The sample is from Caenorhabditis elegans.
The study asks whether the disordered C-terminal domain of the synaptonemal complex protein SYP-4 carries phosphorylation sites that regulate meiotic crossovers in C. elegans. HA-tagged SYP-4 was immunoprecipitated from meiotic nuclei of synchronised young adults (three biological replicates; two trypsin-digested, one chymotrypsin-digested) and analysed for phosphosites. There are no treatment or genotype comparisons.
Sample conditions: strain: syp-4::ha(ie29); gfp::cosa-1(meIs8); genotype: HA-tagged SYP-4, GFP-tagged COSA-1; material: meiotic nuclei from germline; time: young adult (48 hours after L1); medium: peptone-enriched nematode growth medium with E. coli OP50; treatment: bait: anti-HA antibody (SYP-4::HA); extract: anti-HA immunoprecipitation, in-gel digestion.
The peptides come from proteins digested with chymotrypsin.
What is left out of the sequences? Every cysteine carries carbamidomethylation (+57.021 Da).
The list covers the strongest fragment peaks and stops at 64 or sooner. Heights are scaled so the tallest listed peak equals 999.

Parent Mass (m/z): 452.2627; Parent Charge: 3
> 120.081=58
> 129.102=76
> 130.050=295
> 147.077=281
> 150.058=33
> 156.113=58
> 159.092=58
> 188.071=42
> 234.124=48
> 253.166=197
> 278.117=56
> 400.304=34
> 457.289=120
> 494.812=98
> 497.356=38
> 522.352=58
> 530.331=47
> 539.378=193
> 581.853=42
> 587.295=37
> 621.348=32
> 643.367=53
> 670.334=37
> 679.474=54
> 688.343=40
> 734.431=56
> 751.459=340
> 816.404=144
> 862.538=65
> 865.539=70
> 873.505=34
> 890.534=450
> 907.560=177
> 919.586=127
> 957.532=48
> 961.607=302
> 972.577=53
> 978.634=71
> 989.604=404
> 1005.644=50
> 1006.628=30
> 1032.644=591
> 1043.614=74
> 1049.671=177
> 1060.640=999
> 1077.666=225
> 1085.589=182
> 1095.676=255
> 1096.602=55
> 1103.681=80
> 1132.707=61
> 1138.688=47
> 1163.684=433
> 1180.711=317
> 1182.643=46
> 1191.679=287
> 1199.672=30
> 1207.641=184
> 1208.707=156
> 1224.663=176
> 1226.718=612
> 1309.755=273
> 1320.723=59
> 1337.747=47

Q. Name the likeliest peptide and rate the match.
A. LRLRPDRVAMQ (confidence 0.99)

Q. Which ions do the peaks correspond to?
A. 147.077 y1 +Q, 278.117 y2 +M, 816.404 y7, 1085.589 y9 +LR, 621.348 y10++ +R, 539.378 b4, 751.459 b6 +PD, 907.560 b7 +R, 1006.628 b8 +V, 1077.666 b9 +A, 1208.707 b10 +M, 130.050 y1-NH3, 587.295 y5-NH3, 1224.663 y10-NH3, 253.166 b2-NH3, 522.352 b4-NH3, 734.431 b6-NH3, 890.534 b7-NH3, 989.604 b8-NH3, 494.812 b8-H2O++, 1060.640 b9-NH3, 530.331 b9-H2O++, 1191.679 b10-NH3, 978.634 a8, 1049.671 a9, 1180.711 a10, 670.334 internal PDRVAM

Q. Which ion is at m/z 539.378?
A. mz=539.378; ion=b4; description=the first 4 residues (LRLR), charge 1+